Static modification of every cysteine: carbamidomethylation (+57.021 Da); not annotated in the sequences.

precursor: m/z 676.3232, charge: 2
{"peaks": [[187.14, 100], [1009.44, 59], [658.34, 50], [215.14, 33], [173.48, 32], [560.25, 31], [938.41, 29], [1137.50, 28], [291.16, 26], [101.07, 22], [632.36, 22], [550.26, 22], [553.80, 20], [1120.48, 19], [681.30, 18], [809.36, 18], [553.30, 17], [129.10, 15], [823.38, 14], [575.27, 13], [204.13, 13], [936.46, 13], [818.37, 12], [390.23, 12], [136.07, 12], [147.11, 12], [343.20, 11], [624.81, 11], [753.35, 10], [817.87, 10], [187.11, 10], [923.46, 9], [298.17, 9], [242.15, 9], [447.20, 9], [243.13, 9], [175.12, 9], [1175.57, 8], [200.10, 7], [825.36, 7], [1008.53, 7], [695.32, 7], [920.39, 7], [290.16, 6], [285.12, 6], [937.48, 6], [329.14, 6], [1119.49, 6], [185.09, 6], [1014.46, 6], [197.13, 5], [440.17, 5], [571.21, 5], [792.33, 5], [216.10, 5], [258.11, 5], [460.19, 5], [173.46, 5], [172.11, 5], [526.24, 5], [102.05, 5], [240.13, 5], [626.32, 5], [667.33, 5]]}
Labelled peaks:
m/z 147.11: y1
m/z 204.13: y2
m/z 291.16: y3
m/z 390.23: y4
m/z 550.26: y5
m/z 681.30: y6
m/z 809.36: y7
m/z 938.41: y8
m/z 1009.44: y9
m/z 1137.50: y10
m/z 215.14: b2
m/z 343.20: b3
m/z 129.10: y1-H2O
m/z 187.11: y2-NH3
m/z 792.33: y7-NH3
m/z 920.39: y8-H2O
m/z 1119.49: y10-H2O
m/z 1120.48: y10-NH3
m/z 560.25: y10-H2O²⁺
m/z 197.13: b2-H2O
m/z 526.24: b5-NH3
m/z 187.14: a2
m/z 172.11: int QA-CO
m/z 200.10: int QA
m/z 242.15: int LQ
m/z 258.11: int EQ
m/z 329.14: int QAE
m/z 460.19: int AEQM
m/z 101.07: imm Q
m/z 102.05: imm E
Potential peptides:
#1 TLQAEQMCVSGK (confidence 99%)
Elemental formula: C54H94N16O20S2
Monoisotopic mass: 1350.6272 Da
Precursor mass error: +3.5 ppm
Intensity explained: 59%
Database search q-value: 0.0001
Order not shown by the fragments: T1-L2

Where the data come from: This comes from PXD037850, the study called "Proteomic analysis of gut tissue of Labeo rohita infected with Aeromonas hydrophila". The sample comes from Labeo rohita. SDS lysis, FASP trypsin digestion, C18 tip cleanup; 1 ug peptides on Easy-nLC 1200 with Orbitrap Fusion, 120 min gradient, DDA, label-free quantification. Sample conditions: material: intestine tissue; treatment: vehicle (PBS injection); time: 48 hours post infection. The peptides come from proteins digested with trypsin. Setup: Orbitrap Fusion, HCD.